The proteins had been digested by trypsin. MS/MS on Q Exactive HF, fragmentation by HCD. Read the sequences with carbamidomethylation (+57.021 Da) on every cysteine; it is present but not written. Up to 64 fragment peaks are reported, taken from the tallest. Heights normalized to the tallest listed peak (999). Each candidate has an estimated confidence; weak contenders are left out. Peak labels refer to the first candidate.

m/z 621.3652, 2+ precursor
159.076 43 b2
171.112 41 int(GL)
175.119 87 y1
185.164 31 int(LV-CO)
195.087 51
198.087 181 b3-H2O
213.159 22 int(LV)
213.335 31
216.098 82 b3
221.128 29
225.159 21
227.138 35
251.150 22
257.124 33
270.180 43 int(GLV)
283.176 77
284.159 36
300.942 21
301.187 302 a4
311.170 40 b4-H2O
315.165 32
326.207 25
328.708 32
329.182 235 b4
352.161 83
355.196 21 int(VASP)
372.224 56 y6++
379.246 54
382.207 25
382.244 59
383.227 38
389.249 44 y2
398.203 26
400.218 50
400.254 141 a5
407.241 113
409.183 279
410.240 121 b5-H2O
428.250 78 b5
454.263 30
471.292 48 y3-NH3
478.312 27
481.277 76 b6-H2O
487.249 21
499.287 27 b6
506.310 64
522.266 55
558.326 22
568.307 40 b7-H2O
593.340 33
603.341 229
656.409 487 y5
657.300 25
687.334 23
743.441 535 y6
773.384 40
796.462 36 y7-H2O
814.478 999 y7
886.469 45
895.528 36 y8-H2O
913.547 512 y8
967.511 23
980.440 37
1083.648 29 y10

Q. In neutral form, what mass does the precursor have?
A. Taking the proton mass 1.00728 off the m/z and then multiplying by 2 gives 1240.716 Da.

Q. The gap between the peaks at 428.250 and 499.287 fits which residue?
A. They sit 71.037 apart, and that matches alanine (A) (residue mass 71.037).

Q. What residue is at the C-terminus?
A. Residue: arginine (R).

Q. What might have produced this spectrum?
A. GTGLVASPAVK(hib)R [0.90]

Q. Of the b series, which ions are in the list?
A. b2, b3, b4, b5 and b6.